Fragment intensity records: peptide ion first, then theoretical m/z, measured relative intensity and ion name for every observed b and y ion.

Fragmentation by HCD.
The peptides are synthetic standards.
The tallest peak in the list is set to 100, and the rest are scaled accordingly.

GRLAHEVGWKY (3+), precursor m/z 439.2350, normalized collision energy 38
1) 182.081,"35.0" y1
2) 214.130,"14.0" b2
3) 268.159,"89.0" b5++
4) 310.176,"29.0" y2
5) 327.214,"11.0" b3
6) 332.680,"100.0" b6++
7) 382.214,"15.0" b7++
8) 398.251,"60.0" b4
9) 410.725,"27.0" b8++
10) 496.255,"3.0" y3
11) 535.310,"78.0" b5
12) 553.277,"5.0" y4
13) 652.345,"2.0" y5
14) 664.353,"42.0" b6
15) 763.421,"6.0" b7
16) 820.442,"33.0" b8
17) 1006.522,"1.0" b9

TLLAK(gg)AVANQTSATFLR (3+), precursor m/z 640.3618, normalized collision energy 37
1) 175.119,"47.0" y1
2) 215.139,"91.0" b2
3) 288.203,"10.0" y2
4) 328.223,"19.0" b3
5) 435.271,"15.0" y3
6) 536.319,"28.0" y4
7) 607.356,"45.0" y5
8) 694.388,"100.0" y6
9) 795.436,"79.0" y7
10) 796.431,"25.0" y14++
11) 923.495,"18.0" y8
12) 1037.537,"29.0" y9
13) 1108.575,"55.0" y10
14) 1207.643,"30.0" y11
15) 1278.680,"26.0" y12

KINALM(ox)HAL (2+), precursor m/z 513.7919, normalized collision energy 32
1) 132.102,"10.4" y1
2) 203.139,"15.6" y2
3) 242.186,"14.3" b2
4) 270.679,"2.6" b5++
5) 340.198,"50.6" y3
6) 344.197,"5.2" b6++
7) 356.229,"5.2" b3
8) 393.202,"1.3" y7++
9) 412.726,"100.0" b7++
10) 427.266,"6.5" b4
11) 448.245,"37.7" b8++
12) 487.233,"18.2" y4
13) 540.350,"15.6" b5
14) 600.317,"10.4" y5
15) 671.354,"15.6" y6
16) 687.386,"51.9" b6
17) 785.397,"57.1" y7
18) 824.445,"11.7" b7
19) 898.482,"20.8" y8

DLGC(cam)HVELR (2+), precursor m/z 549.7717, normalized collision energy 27
1) 175.119,"11.6" y1
2) 229.118,"36.8" b2
3) 286.140,"6.3" b3
4) 288.203,"42.1" y2
5) 327.190,"15.8" y5++
6) 407.205,"22.1" y6++
7) 417.246,"22.1" y3
8) 435.716,"100.0" y7++
9) 446.170,"4.2" b4
10) 492.258,"74.8" y8++
11) 516.314,"25.3" y4
12) 583.229,"15.8" b5
13) 653.373,"42.1" y5
14) 682.298,"11.6" b6
15) 811.340,"25.3" b7
16) 813.404,"11.6" y6
17) 870.425,"60.0" y7
18) 924.424,"5.3" b8

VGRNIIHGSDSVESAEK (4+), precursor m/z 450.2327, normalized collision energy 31
1) 147.113,"29.0" y1
2) 157.097,"2.0" b2
3) 217.616,"3.0" y4++
4) 276.155,"15.0" y2
5) 347.193,"14.0" y3
6) 379.532,"6.0" b11+++
7) 395.738,"21.0" b7++
8) 424.248,"12.0" b8++
9) 427.241,"2.0" b4
10) 434.225,"50.0" y4
11) 467.764,"12.0" b9++
12) 525.278,"75.0" b10++
13) 540.325,"7.0" b5
14) 551.273,"5.0" b16+++
15) 563.267,"64.0" y5
16) 568.794,"100.0" b11++
17) 618.328,"7.0" b12++
18) 653.409,"22.0" b6
19) 662.336,"2.0" y6
20) 682.849,"3.0" b13++
21) 790.468,"8.0" b7

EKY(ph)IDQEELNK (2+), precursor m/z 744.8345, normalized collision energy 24
1) 147.113,"36.0" y1
2) 258.145,"6.0" b2
3) 261.156,"80.0" y2
4) 374.240,"50.0" y3
5) 501.174,"40.0" b3
6) 503.282,"48.0" y4
7) 558.218,"7.0" b8++
8) 614.259,"28.0" b4
9) 614.760,"7.0" b9++
10) 632.325,"39.0" y5
11) 671.782,"9.0" b10++
12) 680.313,"65.0" y10++
13) 729.286,"47.0" b5
14) 760.384,"100.0" y6
15) 875.411,"94.0" y7
16) 986.387,"8.0" b7
17) 988.495,"52.0" y8
18) 1115.429,"22.0" b8
19) 1228.513,"25.0" b9
20) 1231.524,"100.0" y9
21) 1342.556,"26.0" b10

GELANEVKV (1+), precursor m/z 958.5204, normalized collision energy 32
1) 187.071,"32.0" b2
2) 246.181,"93.0" y2
3) 300.155,"99.0" b3
4) 345.250,"39.0" y3
5) 371.193,"36.0" b4
6) 474.292,"19.0" y4
7) 485.235,"20.0" b5
8) 588.335,"43.0" y5
9) 614.278,"100.0" b6
10) 659.372,"26.0" y6
11) 713.346,"36.0" b7
12) 772.456,"25.0" y7

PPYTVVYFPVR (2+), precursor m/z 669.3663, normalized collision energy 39
1) 175.119,"39.0" y1
2) 195.113,"12.0" b2
3) 274.187,"1.0" y2
4) 358.176,"11.0" b3
5) 371.240,"25.0" y3
6) 459.224,"15.0" b4
7) 518.309,"25.0" y4
8) 558.292,"8.0" b5
9) 657.361,"8.0" b6
10) 681.372,"61.0" y5
11) 780.440,"84.0" y6
12) 820.424,"5.0" b7
13) 879.509,"55.0" y7
14) 967.492,"2.0" b8
15) 980.556,"100.0" y8
16) 1143.620,"67.0" y9
17) 1240.672,"64.0" y10

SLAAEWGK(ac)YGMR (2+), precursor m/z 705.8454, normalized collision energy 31
1) 175.119,"18.0" y1
2) 201.123,"51.0" b2
3) 272.160,"35.0" b3
4) 306.159,"4.0" y2
5) 343.198,"11.0" b4
6) 363.181,"16.0" y3
7) 470.229,"10.0" y7++
8) 472.240,"7.0" b5
9) 526.244,"27.0" y4
10) 658.320,"3.0" b6
11) 696.350,"13.0" y5
12) 753.371,"89.0" y6
13) 939.451,"100.0" y7
14) 1068.493,"57.0" y8
15) 1139.530,"46.0" y9
16) 1210.567,"40.0" y10

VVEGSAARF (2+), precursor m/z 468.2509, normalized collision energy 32
1) 166.086,"7.0" y1
2) 199.144,"20.0" b2
3) 322.187,"3.0" y2
4) 393.224,"5.0" y3
5) 464.262,"4.0" y4
6) 551.294,"5.0" y5
7) 608.315,"44.0" y6
8) 737.358,"100.0" y7
9) 836.426,"13.0" y8

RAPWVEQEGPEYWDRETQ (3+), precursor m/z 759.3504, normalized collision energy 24
1) 147.076,"100.0" y1
2) 228.146,"8.0" b2
3) 248.124,"15.0" y2
4) 370.198,"4.0" b6++
5) 498.749,"9.0" b8++
6) 499.222,"7.0" y7++
7) 511.278,"12.0" b4
8) 527.259,"12.0" b9++
9) 533.268,"8.0" y4
10) 610.346,"33.0" b5
11) 612.270,"44.0" y9++
12) 640.307,"15.0" b11++
13) 640.781,"16.0" y10++
14) 648.295,"26.0" y5
15) 721.839,"7.0" b12++
16) 739.389,"27.0" b6
17) 834.374,"50.0" y6
18) 867.447,"18.0" b7
19) 996.490,"23.0" b8
20) 997.437,"28.0" y7
21) 1014.964,"16.0" b16++
22) 1053.511,"33.0" b9
23) 1223.533,"16.0" y9
24) 1279.607,"11.0" b11
25) 1280.554,"21.0" y10

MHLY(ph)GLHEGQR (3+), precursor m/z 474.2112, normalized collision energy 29
1) 175.119,"27.6" y1
2) 269.107,"59.8" b2
3) 313.654,"33.3" y5++
4) 360.199,"31.0" y3
5) 382.191,"8.0" b3
6) 398.707,"11.5" y7++
7) 466.696,"10.3" b7++
8) 489.242,"50.6" y4
9) 520.221,"100.0" y8++
10) 531.217,"2.3" b8++
11) 576.763,"97.7" y9++
12) 626.300,"20.7" y5
13) 645.293,"39.1" y10++
14) 682.242,"6.9" b5
15) 795.326,"11.5" b6
16) 796.406,"12.6" y7
17) 1039.436,"5.7" y8

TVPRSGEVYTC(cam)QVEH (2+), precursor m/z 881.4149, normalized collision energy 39
1) 156.077,"100.0" y1
2) 201.123,"9.0" b2
3) 285.119,"15.0" y2
4) 384.188,"4.0" y3
5) 454.277,"4.0" b4
6) 512.246,"2.0" y4
7) 541.309,"1.0" b5
8) 545.780,"2.0" b10++
9) 598.331,"2.0" b6
10) 672.277,"1.0" y5
11) 727.373,"24.0" b7
12) 773.325,"2.0" y6
13) 826.442,"17.0" b8
14) 989.505,"12.0" b9
15) 1090.553,"8.0" b10
16) 1250.583,"7.0" b11
17) 1378.642,"10.0" b12
18) 1561.706,"3.0" y13
19) 1606.753,"4.0" b14